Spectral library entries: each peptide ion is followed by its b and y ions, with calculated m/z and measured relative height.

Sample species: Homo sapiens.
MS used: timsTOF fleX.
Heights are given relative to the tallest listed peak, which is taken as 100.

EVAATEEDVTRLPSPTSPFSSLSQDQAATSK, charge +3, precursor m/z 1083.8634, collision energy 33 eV
add_peak(335.193, 64) "y3"
add_peak(406.230, 87) "y4"
add_peak(601.288, 99) "b11(2+)"
add_peak(720.352, 13) "y7"
add_peak(876.426, 100) "y17(2+)"
add_peak(919.942, 63) "y18(2+)"
add_peak(968.468, 99) "y19(2+)"
add_peak(1025.010, 76) "y20(2+)"
add_peak(1101.532, 49) "b21(2+)"
add_peak(1201.570, 66) "b11"
add_peak(1201.590, 59) "b23(2+)"
add_peak(1203.119, 50) "y23(2+)"
add_peak(1314.654, 29) "b12"
add_peak(1387.162, 50) "b26(2+)"
add_peak(1458.199, 58) "b28(2+)"
add_peak(1466.712, 22) "y14"
add_peak(1498.738, 61) "b14"

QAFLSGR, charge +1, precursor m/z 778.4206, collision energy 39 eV
add_peak(347.171, 100) "b3"
add_peak(432.257, 33) "y4"
add_peak(460.255, 22) "b4"
add_peak(547.287, 82) "b5"
add_peak(579.325, 27) "y5"

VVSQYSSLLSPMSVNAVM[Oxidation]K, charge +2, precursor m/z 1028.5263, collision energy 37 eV
add_peak(294.148, 77) "y2"
add_peak(393.217, 65) "y3"
add_peak(464.254, 99) "y4"
add_peak(577.298, 56) "b5"
add_peak(578.297, 58) "y5"
add_peak(751.362, 100) "b7"
add_peak(764.397, 75) "y7"
add_peak(864.446, 39) "b8"
add_peak(977.530, 97) "b9"
add_peak(992.490, 41) "y9"
add_peak(1064.562, 61) "b10"
add_peak(1079.522, 68) "y10"
add_peak(1192.606, 15) "y11"
add_peak(1305.691, 65) "y12"
add_peak(1379.688, 30) "b13"

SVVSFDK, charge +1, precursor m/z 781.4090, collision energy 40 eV
add_peak(262.140, 56) "y2"
add_peak(409.208, 52) "y3"
add_peak(496.240, 100) "y4"
add_peak(520.277, 59) "b5"
add_peak(595.309, 87) "y5"
add_peak(635.304, 9) "b6"

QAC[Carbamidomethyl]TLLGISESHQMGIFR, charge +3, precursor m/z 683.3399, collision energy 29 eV
add_peak(200.103, 47) "b2"
add_peak(360.134, 51) "b3"
add_peak(488.245, 49) "y8(2+)"
add_peak(596.282, 57) "y10(2+)"
add_peak(623.333, 12) "y5"
add_peak(652.824, 53) "y11(2+)"
add_peak(681.335, 100) "y12(2+)"
add_peak(687.349, 75) "b6"
add_peak(737.877, 49) "y13(2+)"
add_peak(751.392, 32) "y6"
add_peak(794.419, 62) "y14(2+)"
add_peak(844.943, 29) "y15(2+)"
add_peak(888.451, 30) "y7"
add_peak(924.958, 14) "y16(2+)"
add_peak(937.450, 46) "b17(2+)"
add_peak(960.477, 49) "y17(2+)"
add_peak(1361.663, 38) "y12"

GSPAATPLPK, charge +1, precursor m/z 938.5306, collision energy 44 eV
add_peak(384.188, 100) "b5"
add_peak(454.302, 41) "y4"
add_peak(555.350, 70) "y5"
add_peak(582.288, 57) "b7"
add_peak(626.387, 52) "y6"
add_peak(794.477, 44) "y8"

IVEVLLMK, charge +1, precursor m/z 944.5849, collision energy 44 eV
add_peak(342.202, 29) "b3"
add_peak(391.237, 100) "y3"
add_peak(441.271, 65) "b4"
add_peak(504.321, 88) "y4"
add_peak(554.355, 87) "b5"
add_peak(603.390, 28) "y5"
add_peak(667.439, 63) "b6"
add_peak(732.432, 52) "y6"
add_peak(798.479, 95) "b7"

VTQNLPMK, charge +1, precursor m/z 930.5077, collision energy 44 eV
add_peak(329.182, 28) "b3"
add_peak(375.206, 51) "y3"
add_peak(443.225, 56) "b4"
add_peak(556.309, 49) "b5"
add_peak(653.362, 100) "b6"
add_peak(784.402, 30) "b7"